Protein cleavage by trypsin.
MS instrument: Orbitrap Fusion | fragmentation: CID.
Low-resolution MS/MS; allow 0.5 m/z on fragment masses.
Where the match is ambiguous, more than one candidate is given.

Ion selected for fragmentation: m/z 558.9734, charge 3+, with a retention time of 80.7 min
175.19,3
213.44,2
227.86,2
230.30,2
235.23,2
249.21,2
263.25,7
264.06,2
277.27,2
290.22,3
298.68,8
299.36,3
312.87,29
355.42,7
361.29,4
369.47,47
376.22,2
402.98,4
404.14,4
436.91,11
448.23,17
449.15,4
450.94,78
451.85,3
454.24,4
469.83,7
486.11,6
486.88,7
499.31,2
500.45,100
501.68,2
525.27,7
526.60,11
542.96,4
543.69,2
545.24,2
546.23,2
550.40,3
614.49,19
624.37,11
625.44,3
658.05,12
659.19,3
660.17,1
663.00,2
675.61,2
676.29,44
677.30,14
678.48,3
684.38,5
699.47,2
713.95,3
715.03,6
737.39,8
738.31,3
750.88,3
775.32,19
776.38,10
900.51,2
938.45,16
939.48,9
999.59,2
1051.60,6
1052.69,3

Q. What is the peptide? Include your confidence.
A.
- (tmt)-SHAVIYVIDSADR (very strong, 99%)

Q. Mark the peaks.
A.
m/z 175.19: y1
m/z 263.25: b3++
m/z 290.22: y2
m/z 312.87: b4++
m/z 361.29: y3
m/z 369.47: b5++
m/z 448.23: y4
m/z 449.15: y4 isotope
m/z 450.94: b6++
m/z 454.24: b2
m/z 469.83: y8++
m/z 500.45: b7++
m/z 525.27: b3
m/z 526.60: y9++
m/z 614.49: b9++
m/z 624.37: b4
m/z 625.44: b4 isotope
m/z 658.05: b10++
m/z 676.29: y6
m/z 677.30: y6 isotope
m/z 684.38: b11-H2O++
m/z 737.39: b5
m/z 738.31: b5 isotope
m/z 750.88: b12++
m/z 775.32: y7
m/z 776.38: y7 isotope
m/z 900.51: b6
m/z 938.45: y8
m/z 939.48: y8 isotope
m/z 999.59: b7
m/z 1051.60: y9
m/z 1052.69: y9 isotope

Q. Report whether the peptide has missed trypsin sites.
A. No site was missed.